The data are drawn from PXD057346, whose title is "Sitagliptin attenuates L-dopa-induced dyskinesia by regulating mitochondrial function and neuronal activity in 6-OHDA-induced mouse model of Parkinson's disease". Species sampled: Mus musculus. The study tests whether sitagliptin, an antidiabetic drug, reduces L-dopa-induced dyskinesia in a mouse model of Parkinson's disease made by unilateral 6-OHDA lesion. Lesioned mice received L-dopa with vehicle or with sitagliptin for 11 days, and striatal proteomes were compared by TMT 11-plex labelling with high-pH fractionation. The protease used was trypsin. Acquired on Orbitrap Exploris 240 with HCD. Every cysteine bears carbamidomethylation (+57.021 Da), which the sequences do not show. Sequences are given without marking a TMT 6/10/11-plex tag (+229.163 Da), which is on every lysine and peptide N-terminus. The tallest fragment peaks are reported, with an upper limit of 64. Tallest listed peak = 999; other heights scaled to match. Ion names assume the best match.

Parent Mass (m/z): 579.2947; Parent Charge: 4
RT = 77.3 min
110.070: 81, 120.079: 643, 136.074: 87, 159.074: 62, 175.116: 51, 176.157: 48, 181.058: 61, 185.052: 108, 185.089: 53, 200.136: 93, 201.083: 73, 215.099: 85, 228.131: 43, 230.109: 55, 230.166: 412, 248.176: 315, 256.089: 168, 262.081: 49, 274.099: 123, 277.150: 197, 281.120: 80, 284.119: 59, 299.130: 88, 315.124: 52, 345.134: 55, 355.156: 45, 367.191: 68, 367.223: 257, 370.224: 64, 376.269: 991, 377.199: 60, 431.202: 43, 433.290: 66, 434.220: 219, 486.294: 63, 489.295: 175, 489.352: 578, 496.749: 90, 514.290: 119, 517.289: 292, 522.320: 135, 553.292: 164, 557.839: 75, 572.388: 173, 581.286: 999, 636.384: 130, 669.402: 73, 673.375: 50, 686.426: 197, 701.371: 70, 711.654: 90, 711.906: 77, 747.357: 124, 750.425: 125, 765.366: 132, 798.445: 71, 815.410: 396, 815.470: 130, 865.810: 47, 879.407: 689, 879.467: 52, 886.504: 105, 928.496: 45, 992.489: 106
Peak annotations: {"y1 +K": 376.269, "y2 +I": 489.352, "y3 +M(ox)": 636.384, "y4 +N": 750.425, "y5 +E": 879.467, "b1 +M(ox)": 377.199, "b2 +G": 434.220, "b3 +F": 581.286, "b5 +PS": 765.366, "b6 +N": 879.407, "b7 +I": 992.489, "y3-CH4SO": 572.388, "y4-CH4SO": 686.426, "y5-CH4SO": 815.470, "y6-CH4SO": 886.504, "b2-CH4SO": 370.224, "b3-CH4SO": 517.289, "b5-CH4SO": 701.371, "b5-H2O": 747.357, "b6-CH4SO": 815.410, "b7-CH4SO": 928.496, "a3": 553.292, "SA internal": 159.074, "PS internal": 185.089, "NI-CO internal": 200.136, "AE internal": 201.083, "VD internal": 215.099, "NI internal": 228.131, "SAA internal": 230.109, "DSA-H2O internal": 256.089, "NM(ox) internal": 262.081, "DSA internal": 274.099, "PSN-H2O internal": 281.120, "PSN internal": 299.130, "AEN internal": 315.124, "DSAA internal": 345.134, "imm F": 120.079, "intact tag": 230.166}
Candidate: M(ox)GFPSNIVDSAAENM(ox)IK
ID confidence: 99%
Modified residues: oxidation on M1 and oxidation on M15; Elemental formula: C94[13C]8H166N22[15N]2O32S2; Monoisotopic mass: 2313.1751 Da; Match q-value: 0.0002; Protein match: Succinate--CoA ligase [ADP-forming] subunit beta, mitochondrial (Sucla2, Q9Z2I9); Location: 226-242; Precursor neutral mass: 2313.150 Da; Residues the ladder does not order: P4-S5, V8-A12